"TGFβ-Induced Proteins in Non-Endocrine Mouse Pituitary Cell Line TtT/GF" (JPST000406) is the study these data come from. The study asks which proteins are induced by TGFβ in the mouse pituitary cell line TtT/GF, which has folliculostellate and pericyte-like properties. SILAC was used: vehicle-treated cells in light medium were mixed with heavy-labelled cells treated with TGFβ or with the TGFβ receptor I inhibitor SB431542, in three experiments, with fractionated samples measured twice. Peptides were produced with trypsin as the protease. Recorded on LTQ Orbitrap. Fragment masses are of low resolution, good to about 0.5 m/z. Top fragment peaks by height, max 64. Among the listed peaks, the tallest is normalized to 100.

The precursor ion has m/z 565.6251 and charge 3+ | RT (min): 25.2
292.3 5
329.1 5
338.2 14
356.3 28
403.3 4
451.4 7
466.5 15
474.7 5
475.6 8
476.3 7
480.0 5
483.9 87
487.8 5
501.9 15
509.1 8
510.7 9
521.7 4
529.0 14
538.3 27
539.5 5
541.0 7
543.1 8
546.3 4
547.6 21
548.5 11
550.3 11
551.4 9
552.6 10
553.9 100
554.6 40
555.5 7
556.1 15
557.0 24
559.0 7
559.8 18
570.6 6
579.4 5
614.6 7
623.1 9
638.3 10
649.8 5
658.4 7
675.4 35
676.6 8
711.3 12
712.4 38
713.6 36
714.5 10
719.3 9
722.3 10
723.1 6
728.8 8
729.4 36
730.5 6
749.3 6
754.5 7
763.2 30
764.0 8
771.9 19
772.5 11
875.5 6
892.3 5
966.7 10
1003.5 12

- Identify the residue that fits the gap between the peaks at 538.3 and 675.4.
  Delta = 137.1; match: histidine (H) (residue mass 137.1).

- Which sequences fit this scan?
  QER[+6.0201]PPDYQHSAQVK[+6.0201]
Reliability: high
Close rivals: nothing close

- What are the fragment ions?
  451.4 = y_4, 538.3 = y_5, 675.4 = y_6, 338.2 = y_6(2+), 966.7 = y_8, 483.9 = y_8(2+), 638.3 = y_11(2+), 719.3 = y_12(2+), 729.4 = b_6, 892.3 = b_7, 510.7 = b_8(2+), 579.4 = b_9(2+), 623.1 = b_10(2+), 722.3 = b_12(2+), 771.9 = b_13(2+), 403.3 = b_3-NH3, 711.3 = b_6-H2O, 712.4 = b_6-NH3, 501.9 = b_8-H2O(2+), 559.8 = precursor-H2O(3+), 539.5 = y_5 isotope, 676.6 = y_6 isotope, 730.5 = b_6 isotope

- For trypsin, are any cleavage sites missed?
  No, none.

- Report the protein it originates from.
  Extended synaptotagmin-2 (Esyt2, Q3TZZ7), residues 584 to 597.

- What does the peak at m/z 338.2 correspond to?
  The signal at m/z 338.2 is annotated y_6(2+): the last 6 residues (HSAQVK), charge 2+.

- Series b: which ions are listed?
  b6, b7, b8, b9, b10, b12 and b13.